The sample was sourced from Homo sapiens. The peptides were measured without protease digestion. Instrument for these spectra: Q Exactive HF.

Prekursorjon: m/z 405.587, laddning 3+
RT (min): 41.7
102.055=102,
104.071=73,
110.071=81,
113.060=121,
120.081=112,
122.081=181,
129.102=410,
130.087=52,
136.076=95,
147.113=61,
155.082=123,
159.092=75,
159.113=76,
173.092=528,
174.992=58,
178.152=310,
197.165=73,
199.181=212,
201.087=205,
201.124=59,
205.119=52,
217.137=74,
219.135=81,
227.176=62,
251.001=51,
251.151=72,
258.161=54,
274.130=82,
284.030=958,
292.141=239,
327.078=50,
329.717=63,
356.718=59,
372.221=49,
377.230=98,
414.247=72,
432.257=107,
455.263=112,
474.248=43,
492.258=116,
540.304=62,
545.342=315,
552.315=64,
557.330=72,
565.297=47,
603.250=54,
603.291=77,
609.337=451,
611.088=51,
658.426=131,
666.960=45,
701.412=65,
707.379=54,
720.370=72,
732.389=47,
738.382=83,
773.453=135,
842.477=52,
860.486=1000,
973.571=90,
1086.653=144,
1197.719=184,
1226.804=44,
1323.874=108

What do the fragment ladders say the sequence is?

Charge 3+ and m/z 405.587 put the neutral mass of the precursor at 1213.739 Da.

Starting from water plus a proton (19.018), the y series reads from the C-terminus:
y1 147.113: +128.095 = K
y3 432.257: +285.144 = possibly E + R, or V + W
y4 545.342: +113.085 = L/I
y5 658.426: +113.084 = L/I
y6 773.453: +115.027 = D
y7 860.486: +87.033 = S
y8 973.571: +113.085 = L/I
y9 1086.653: +113.082 = L/I
Mass difference, last y ion to MH+: 128.09 = K

That gives KLLSDLL<285.144>K; these steps do not settle the rest. L stands for leucine or isoleucine, which have the same mass.

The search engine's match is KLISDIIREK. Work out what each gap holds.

- RE: calculated 285.144, observed 285.144
Its calculated mass is 1213.739 Da, and the precursor gives 1213.739.

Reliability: firm, 99%
Matched peaks:
mz,ion
860.486,y7
129.102,y1-H2O
545.342,y4
1086.653,y9
773.453,y6
658.426,y5
432.257,y3
102.055,immonium E
973.571,y8
414.247,y3-H2O
557.330,b5
329.717,y5++
540.304,b5-NH3
147.113,y1
130.087,y1-NH3
842.477,y7-H2O
Another precursor seems to contribute: AEGPHLSV/2 at m/z 405.21, with b2 201.087, y2 205.119, y4 455.263, y5 552.315, y6 609.337, y7 738.382